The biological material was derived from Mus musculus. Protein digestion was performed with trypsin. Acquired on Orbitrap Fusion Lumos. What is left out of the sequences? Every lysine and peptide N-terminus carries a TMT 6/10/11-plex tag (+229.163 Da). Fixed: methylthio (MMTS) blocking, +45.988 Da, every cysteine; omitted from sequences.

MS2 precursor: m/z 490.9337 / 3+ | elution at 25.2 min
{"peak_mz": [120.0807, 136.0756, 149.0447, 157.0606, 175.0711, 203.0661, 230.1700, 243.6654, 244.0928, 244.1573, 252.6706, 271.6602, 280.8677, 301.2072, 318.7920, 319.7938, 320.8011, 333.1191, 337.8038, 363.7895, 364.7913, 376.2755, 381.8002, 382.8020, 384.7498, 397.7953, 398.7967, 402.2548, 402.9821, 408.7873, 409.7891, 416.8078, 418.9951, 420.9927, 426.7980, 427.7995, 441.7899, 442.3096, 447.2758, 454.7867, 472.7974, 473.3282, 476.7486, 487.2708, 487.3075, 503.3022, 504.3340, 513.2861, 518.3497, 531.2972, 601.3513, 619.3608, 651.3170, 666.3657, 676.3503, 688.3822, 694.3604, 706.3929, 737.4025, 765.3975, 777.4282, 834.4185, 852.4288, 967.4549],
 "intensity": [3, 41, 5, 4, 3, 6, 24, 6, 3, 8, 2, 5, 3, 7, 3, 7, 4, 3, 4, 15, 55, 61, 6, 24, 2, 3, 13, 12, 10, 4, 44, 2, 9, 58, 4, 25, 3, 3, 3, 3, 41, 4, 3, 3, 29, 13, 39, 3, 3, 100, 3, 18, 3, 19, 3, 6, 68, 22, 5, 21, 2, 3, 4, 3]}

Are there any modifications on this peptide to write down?
No.

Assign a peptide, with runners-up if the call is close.
ATEYASDQK - 0.99

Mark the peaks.
| m/z | ion |
|---|---|
| 376.2755 | y1 |
| 504.3340 | y2 |
| 252.6706 | y2 2+ |
| 619.3608 | y3 |
| 706.3929 | y4 |
| 777.4282 | y5 |
| 301.2072 | b1 |
| 402.2548 | b2 |
| 531.2972 | b3 |
| 694.3604 | b4 |
| 765.3975 | b5 |
| 852.4288 | b6 |
| 967.4549 | b7 |
| 487.3075 | y2-NH3 |
| 244.1573 | y2-NH3 2+ |
| 601.3513 | y3-H2O |
| 688.3822 | y4-H2O |
| 513.2861 | b3-H2O |
| 676.3503 | b4-H2O |
| 834.4185 | b6-H2O |
| 503.3022 | a3 |
| 666.3657 | a4 |
| 737.4025 | a5 |
| 175.0711 | int(SD-CO) |
| 203.0661 | int(SD) |
| 244.0928 | int(DQ) |
| 136.0756 | immonium Y |
| 230.1700 | whole tag |